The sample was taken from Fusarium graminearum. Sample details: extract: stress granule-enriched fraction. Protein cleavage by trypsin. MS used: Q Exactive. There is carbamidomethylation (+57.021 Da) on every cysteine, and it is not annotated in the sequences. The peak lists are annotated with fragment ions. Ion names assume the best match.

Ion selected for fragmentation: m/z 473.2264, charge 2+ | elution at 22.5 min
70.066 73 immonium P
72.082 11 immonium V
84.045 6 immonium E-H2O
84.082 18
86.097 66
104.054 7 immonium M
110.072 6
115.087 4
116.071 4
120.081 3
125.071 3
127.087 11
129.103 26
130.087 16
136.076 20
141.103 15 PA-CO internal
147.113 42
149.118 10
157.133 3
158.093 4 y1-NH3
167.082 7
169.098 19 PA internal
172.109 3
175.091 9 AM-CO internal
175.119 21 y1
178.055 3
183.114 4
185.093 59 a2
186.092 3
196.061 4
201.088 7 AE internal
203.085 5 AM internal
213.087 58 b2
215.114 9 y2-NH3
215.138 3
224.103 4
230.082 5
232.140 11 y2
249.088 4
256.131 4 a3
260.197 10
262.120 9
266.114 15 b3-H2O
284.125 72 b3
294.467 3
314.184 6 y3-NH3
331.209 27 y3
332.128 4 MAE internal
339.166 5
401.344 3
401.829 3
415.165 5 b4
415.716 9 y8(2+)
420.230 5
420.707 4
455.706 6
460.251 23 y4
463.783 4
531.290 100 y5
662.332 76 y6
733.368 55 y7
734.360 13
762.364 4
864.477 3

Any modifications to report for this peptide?
No, none to report.

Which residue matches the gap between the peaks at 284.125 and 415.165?
A difference of 131.040 is observed; it matches methionine (M), residue mass 131.040.

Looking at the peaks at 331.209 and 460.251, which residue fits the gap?
Spacing 129.042 -> glutamate (E), residue mass 129.043.

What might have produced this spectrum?
DPAMAEVGR
P(correct): 0.99
Also possible: -

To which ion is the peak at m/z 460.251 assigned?
The m/z 460.251 peak is y4, meaning the last 4 residues (EVGR), charge 1+.

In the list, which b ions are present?
b2, b3 and b4.